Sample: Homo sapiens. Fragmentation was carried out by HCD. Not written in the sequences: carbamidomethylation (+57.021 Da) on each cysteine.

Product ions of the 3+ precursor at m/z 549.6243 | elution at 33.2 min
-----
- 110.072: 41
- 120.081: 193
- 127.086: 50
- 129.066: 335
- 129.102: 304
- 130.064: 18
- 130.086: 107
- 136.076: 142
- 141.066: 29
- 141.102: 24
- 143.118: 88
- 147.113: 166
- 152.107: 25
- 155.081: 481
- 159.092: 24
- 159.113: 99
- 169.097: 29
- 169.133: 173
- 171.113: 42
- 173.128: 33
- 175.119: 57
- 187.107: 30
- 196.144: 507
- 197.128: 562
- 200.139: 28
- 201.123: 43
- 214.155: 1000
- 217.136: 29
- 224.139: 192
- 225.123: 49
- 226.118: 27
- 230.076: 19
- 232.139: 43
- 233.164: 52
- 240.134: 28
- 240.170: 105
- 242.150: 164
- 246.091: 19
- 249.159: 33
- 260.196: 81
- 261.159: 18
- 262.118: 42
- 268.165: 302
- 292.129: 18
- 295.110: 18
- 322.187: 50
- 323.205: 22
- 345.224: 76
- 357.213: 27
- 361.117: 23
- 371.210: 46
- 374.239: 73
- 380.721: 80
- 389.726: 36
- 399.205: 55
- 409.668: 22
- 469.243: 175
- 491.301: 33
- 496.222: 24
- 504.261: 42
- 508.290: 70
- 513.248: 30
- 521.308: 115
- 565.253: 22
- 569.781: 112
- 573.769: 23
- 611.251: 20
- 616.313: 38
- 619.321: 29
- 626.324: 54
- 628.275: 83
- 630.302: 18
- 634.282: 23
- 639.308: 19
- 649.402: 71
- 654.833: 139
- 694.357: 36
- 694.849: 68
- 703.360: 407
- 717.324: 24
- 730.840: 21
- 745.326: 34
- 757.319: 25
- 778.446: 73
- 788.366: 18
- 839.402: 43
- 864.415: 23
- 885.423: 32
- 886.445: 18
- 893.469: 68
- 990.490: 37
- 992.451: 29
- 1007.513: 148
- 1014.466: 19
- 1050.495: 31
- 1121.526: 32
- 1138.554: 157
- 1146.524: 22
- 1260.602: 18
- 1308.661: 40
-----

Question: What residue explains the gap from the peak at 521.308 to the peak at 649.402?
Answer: The difference is 128.094, which corresponds to lysine (K), residue mass 128.095.

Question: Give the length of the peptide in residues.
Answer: The peptide has 14 residues.

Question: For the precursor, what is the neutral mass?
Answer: M = (m/z − 1.00728) × 3 = 1645.851 Da.

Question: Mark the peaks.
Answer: 120.081 (imm(F)); 127.086 (internal-PG-CO); 129.102 (y1-H2O+); 130.086 (y1-NH3+); 143.118 (internal-GI-CO); 147.113 (y1+); 155.081 (internal-PG); 171.113 (internal-GI); 214.155 (a2+); 224.139 (b2-H2O+); 225.123 (b2-NH3+); 230.076 (internal-ND); 242.150 (b2+); 246.091 (internal-MN); 260.196 (y2+); 261.159 (y4++); 262.118 (internal-FN); 268.165 (internal-IPG); 357.213 (y3-NH3+); 361.117 (internal-MND); 374.239 (y3+); 380.721 (y6-H2O++); 389.726 (y6++); 399.205 (internal-PGIM); 469.243 (y12+++); 491.301 (b5-H2O+); 504.261 (y8++); 513.248 (internal-PGIMN); 521.308 (y4+); 569.781 (y9++); 626.324 (y10++); 628.275 (internal-PGIMND); 649.402 (y5+); 654.833 (y11++); 694.357 (y12-H2O++); 694.849 (y12-NH3++); 703.360 (y12++); 778.446 (y6+); 893.469 (y7+); 990.490 (y8-NH3+); 1007.513 (y8+); 1121.526 (y9-NH3+); 1138.554 (y9+); 1308.661 (y11+)

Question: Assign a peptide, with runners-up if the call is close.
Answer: QIPGIMNDEKFNLK 0.99